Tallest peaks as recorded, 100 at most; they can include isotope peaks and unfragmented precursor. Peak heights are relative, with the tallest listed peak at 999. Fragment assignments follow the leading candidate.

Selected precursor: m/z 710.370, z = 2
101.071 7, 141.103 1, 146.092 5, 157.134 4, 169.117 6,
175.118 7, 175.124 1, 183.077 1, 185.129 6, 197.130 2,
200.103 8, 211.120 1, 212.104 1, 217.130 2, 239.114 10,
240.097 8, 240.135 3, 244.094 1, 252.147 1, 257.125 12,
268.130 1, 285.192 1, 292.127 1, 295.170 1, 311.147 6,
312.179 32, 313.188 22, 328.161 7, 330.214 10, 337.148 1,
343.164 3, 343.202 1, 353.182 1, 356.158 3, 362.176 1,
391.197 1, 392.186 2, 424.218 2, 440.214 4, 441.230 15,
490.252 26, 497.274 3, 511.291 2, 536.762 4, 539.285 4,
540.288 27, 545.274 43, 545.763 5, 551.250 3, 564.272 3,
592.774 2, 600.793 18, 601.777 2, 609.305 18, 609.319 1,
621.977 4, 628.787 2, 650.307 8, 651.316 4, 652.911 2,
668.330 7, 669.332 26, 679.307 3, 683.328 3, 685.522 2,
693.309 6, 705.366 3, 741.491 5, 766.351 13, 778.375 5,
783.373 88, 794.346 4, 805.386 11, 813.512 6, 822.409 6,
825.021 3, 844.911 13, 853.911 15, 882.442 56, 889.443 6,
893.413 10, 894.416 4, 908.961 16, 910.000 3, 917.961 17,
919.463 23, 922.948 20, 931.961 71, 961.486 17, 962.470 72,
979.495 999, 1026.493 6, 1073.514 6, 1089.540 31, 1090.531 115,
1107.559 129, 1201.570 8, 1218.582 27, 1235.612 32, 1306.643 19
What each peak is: y1 = 175.118, y2 = 312.179, y4 = 540.288, y5 = 669.332, y6 = 783.373, y7 = 882.442, y8 = 979.495, y8^2 = 490.252, y9 = 1107.559, y10 = 1235.612, y11 = 1306.643, b2 = 185.129, b3 = 313.188, y6-17 = 766.351, y8-18 = 961.486, y8-17 = 962.470, y9-18 = 1089.540, y9-17 = 1090.531, y9-18^2 = 545.274, y9-17^2 = 545.763, y10-17 = 1218.582, y10-18^2 = 609.305, b4-17 = 424.218, a2 = 157.134, a3 = 285.192, internal PV = 197.130, internal AQ = 200.103, internal NE = 244.094, internal QQ = 257.125, internal AQQ = 328.161, internal VNE = 343.164, internal PVNE = 440.214, internal PVNEV = 539.285, imm(Q) = 101.071
Assignment: IAQQPVNEVEHR
Confidence in the match: almost certain, 99%
Modified residues: none | Monoisotopic mass: 1418.7266 Da | Share of listed intensity explained: 81% | From protein: NADH dehydrogenase [ubiquinone] iron-sulfur protein 6, mitochondrial (Ndufs6, P52503) | Organism: Mus musculus | Measured neutral mass: 1418.725 Da | Peptide ends: one end was not made by the enzyme

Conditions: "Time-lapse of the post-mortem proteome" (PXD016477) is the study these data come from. Organism(s): Mus musculus. The sample: strain: CBB6F1; material: mandible (dentary); genotype: wild type; treatment: post-mortem at 21 °C; time: 24 h post-mortem. For digestion, trypsin was used. MS/MS acquired on Q Exactive.